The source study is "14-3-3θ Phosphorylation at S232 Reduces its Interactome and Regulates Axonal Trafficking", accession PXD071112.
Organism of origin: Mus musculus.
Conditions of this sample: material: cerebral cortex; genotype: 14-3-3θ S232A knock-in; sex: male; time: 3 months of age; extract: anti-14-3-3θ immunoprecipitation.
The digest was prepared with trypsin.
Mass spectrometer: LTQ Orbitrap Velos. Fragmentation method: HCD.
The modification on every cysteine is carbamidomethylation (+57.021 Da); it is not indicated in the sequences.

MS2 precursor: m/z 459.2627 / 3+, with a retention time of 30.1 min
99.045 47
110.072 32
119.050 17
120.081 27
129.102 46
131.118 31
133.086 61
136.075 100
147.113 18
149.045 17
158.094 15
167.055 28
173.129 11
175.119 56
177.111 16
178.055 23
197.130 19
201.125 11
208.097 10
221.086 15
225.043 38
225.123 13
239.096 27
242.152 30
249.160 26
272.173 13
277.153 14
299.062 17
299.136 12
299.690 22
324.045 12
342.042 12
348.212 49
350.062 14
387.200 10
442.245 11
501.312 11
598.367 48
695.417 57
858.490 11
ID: LQLYYPPTKPR
How sure: firm
Modifications: none
Theoretical neutral mass: 1374.7660 Da
Share of listed intensity explained: 44%
Source protein: Jouberin (Ahi1, Q8K3E5)
Protein positions: 346-356
Species: Mus musculus
Neutral mass: 1374.766 Da
Stretches of unproven order: L1-Q2, L3-Y4, T8-K9
Ion assignments: 175.119 -> y1 +R | 272.173 -> y2 +P | 501.312 -> y4 +TK | 598.367 -> y5 +P | 299.690 -> y5 2+ | 695.417 -> y6 +P | 348.212 -> y6 2+ | 858.490 -> y7 +Y | 242.152 -> b2 +LQ | 158.094 -> y1-NH3 | 225.123 -> b2-NH3 | 249.160 -> internal-LY-CO | 277.153 -> internal-LY | 136.075 -> Y immonium